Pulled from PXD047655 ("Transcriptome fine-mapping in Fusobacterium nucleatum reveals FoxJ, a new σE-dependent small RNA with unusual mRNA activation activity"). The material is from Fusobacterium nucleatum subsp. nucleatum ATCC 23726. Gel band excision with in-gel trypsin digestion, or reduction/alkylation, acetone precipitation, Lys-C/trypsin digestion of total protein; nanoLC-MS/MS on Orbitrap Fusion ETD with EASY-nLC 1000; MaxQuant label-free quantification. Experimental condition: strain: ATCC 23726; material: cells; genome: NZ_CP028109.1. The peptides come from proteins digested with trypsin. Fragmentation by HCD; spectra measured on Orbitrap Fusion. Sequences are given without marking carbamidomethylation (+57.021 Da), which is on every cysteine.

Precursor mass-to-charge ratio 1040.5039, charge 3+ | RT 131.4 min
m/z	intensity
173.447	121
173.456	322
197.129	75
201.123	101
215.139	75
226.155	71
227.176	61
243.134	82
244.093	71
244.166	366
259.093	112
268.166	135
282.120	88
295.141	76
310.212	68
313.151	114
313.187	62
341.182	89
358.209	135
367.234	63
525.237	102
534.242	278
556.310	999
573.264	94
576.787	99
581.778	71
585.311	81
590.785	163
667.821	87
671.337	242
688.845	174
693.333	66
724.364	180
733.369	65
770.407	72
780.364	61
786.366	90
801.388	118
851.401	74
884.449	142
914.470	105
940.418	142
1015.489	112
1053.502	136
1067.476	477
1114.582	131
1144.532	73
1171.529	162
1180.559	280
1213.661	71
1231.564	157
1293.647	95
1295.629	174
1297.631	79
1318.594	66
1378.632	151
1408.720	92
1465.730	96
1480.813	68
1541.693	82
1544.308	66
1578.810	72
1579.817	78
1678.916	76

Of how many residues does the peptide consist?
It contains 30 residues.

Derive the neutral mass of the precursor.
It comes to 3118.490 Da, via (m/z − 1.00728) × 3.

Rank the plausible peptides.
SGHPGGSLSATDILTALYFSEMNVDPTNPK, confident, 99%

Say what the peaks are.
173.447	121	none
173.456	322	none
197.129	75	internal-LT-H2O
201.123	101	internal-SL
215.139	75	internal-LT
226.155	71	y2-H2O
227.176	61	internal-IL
243.134	82	none
244.093	71	none
244.166	366	y2
259.093	112	none
268.166	135	none
282.120	88	b3
295.141	76	internal-PTN-H2O
310.212	68	none
313.151	114	internal-PTN
313.187	62	none
341.182	89	y3-NH3
358.209	135	y3
367.234	63	none
525.237	102	b12-H2O^2
534.242	278	b12^2
556.310	999	y5
573.264	94	none
576.787	99	none
581.778	71	b13-H2O^2
585.311	81	none
590.785	163	b13^2
667.821	87	none
671.337	242	y6
688.845	174	b15-H2O^2
693.333	66	b8
724.364	180	b16-H2O^2
733.369	65	b16^2
770.407	72	y7
780.364	61	b9
786.366	90	none
801.388	118	none
851.401	74	b10
884.449	142	y8
914.470	105	none
940.418	142	none
1015.489	112	y9
1053.502	136	none
1067.476	477	b12
1114.582	131	none
1144.532	73	y10
1171.529	162	none
1180.559	280	b13
1213.661	71	none
1231.564	157	y11
1293.647	95	b14
1295.629	174	none
1297.631	79	none
1318.594	66	none
1378.632	151	y12
1408.720	92	none
1465.730	96	b16
1480.813	68	none
1541.693	82	y13
1544.308	66	none
1578.810	72	b17
1579.817	78	b17+i
1678.916	76	none

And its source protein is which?
Transketolase, thiamine diphosphate binding domain protein (tkt, D5RFZ0), residues 27 to 56.

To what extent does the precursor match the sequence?
The theoretical m/z is 1040.5045, which gives an error of -0.6 ppm.

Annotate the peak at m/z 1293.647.
It is b14 at m/z 1293.647: the first 14 residues (SGHPGGSLSATDIL), charge 1+.

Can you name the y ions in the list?
y2, y3, y5, y6, y7, y8, y9, y10, y11, y12 and y13.